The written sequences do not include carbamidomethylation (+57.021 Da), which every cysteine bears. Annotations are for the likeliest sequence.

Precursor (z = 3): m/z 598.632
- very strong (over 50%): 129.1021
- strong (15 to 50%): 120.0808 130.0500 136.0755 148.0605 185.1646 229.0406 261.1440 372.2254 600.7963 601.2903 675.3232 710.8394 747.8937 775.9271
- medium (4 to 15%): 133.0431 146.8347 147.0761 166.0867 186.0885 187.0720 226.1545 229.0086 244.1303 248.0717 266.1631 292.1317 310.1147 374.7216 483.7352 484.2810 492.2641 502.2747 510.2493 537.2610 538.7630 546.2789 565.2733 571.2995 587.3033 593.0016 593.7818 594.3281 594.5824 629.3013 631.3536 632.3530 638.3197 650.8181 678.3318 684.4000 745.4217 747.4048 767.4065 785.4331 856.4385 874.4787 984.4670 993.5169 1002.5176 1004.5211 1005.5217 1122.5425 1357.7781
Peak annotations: 148.0605 (y1) | 261.1440 (y2) | 244.1303 (b2) | 565.2733 (b9^2+) | 600.7963 (b10^2+) | 710.8394 (b12^2+) | 130.0500 (y1-H2O) | 133.0431 (imm(C(cam))) | 136.0755 (imm(Y))
Proposed sequence: KDERCQQLAAYGILE, very likely
Molecular formula: C76H124N22O26S
Calculated mass: 1792.8778 Da
Explained intensity: 19%
Bonds covered: 6 of 14
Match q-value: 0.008
From protein: COP9 signalosome complex subunit 4 (COPS4, Q9BT78)
Position in protein: 251-265
Organism: Homo sapiens
Stretches of unproven order: K1-D2, E3-A9, Y11-G12

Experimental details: The sample was obtained from Homo sapiens. 1% sarkosyl extraction of frontal cortex, 100,000g pellet, trypsin or Lys-N digestion, stable isotope labelled standards, label-free LC-MS/MS on Orbitrap. Sample details: material: frontal cortex; clinical group: Alzheimer's disease. Enzyme used for proteolysis: Lys-N. Recorded with HCD fragmentation (instrument: Orbitrap Eclipse).